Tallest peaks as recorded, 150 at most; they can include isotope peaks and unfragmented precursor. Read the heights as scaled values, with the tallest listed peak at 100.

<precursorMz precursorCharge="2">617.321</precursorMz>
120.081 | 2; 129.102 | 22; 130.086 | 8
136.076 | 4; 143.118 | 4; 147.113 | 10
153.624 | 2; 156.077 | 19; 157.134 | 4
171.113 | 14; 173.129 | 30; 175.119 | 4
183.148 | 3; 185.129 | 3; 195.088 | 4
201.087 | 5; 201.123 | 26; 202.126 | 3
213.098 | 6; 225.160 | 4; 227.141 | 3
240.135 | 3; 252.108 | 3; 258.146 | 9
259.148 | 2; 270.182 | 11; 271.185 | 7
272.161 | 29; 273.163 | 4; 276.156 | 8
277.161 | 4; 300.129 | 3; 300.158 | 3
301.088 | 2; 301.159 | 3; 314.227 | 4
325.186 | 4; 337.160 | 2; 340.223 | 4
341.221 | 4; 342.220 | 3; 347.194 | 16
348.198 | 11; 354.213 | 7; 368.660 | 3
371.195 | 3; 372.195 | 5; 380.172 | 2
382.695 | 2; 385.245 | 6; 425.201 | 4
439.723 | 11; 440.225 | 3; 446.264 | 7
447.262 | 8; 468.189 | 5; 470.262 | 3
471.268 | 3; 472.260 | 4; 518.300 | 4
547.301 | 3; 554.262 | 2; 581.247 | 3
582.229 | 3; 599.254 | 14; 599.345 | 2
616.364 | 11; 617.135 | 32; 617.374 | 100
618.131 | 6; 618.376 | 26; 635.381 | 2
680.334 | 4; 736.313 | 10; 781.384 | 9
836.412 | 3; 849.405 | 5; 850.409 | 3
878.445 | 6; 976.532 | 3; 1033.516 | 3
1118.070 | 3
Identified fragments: 156.077 = y1, 173.129 = a2, 195.088 = y2-H2O, 201.123 = b2, 202.126 = b2 iso1, 213.098 = y2, 272.161 = b3, 273.163 = b3 iso1, 300.129 = y3, 368.660 = y7++, 385.245 = b4, 425.201 = y8++, 468.189 = y5-NH3, 581.247 = y6-H2O, 582.229 = y6-NH3, 599.254 = y6, 635.381 = b6, 736.313 = y7, 1033.516 = y10
Ranking:
* SLALLHNQGSGH: 99%
Bond coverage: 8 of 11 | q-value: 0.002 | Peptide ends: one end was not made by the enzyme

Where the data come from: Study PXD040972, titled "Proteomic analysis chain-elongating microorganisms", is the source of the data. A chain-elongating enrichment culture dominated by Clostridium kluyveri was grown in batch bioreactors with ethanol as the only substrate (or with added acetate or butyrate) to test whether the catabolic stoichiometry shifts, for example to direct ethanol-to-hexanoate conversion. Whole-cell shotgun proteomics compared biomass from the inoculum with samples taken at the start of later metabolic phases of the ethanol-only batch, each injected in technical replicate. Digestion: trypsin. For these measurements the instrument was Q Exactive and fragmentation was done by HCD.